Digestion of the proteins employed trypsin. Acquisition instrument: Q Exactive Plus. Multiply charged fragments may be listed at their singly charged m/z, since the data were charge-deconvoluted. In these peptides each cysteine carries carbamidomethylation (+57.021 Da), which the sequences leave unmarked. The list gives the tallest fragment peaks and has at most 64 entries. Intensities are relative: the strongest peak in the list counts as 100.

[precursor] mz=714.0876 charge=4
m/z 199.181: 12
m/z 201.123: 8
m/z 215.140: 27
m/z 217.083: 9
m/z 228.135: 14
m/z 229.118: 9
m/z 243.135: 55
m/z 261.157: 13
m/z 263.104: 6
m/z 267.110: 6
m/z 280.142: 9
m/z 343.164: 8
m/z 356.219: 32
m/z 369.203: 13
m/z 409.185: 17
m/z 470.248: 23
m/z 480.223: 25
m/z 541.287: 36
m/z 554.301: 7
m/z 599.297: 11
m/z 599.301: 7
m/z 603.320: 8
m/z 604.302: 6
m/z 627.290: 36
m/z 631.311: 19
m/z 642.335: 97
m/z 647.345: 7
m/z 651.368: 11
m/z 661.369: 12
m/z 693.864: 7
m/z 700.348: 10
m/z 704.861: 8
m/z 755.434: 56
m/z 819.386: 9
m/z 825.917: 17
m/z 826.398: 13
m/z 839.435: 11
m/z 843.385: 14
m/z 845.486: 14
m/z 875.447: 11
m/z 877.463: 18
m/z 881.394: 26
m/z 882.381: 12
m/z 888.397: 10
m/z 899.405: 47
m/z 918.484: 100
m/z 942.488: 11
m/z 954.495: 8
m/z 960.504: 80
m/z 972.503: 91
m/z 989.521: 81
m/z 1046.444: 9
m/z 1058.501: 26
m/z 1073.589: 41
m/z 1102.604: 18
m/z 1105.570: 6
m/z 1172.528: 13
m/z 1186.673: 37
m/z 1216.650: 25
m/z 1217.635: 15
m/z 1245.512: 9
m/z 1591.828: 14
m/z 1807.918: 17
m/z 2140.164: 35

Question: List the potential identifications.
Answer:
1) AAHEAFQSGM[+15.9949]SEFDINLAYLTATGHR 0.99

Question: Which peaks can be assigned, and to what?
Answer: int. DI-28 at 201.123 | int. LT at 215.140 | int. SE at 217.083 | int. IN at 228.135 | int. DI at 229.118 | int. FD at 263.104 | int. HE at 267.110 | b3 at 280.142 | int. DIN at 343.164 | y3 at 369.203 | b4 at 409.185 | y4 at 470.248 | b5 at 480.223 | y5 at 541.287 | a6 at 599.297 | b6 at 627.290 | y6 at 642.335 | b9-18 at 881.394 | b9-17 at 882.381 | b9 at 899.405 | y8 at 918.484 | y9-17 at 972.503 | y9 at 989.521 | b10 at 1046.444 | y10 at 1102.604 | y11 at 1216.650 | y14 at 1591.828 | y16 at 1807.918

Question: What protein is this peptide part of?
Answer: Xaa-Pro dipeptidase (pepQ, A0A7H8UKN2), residues 183 to 208.

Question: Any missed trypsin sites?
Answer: Zero missed sites.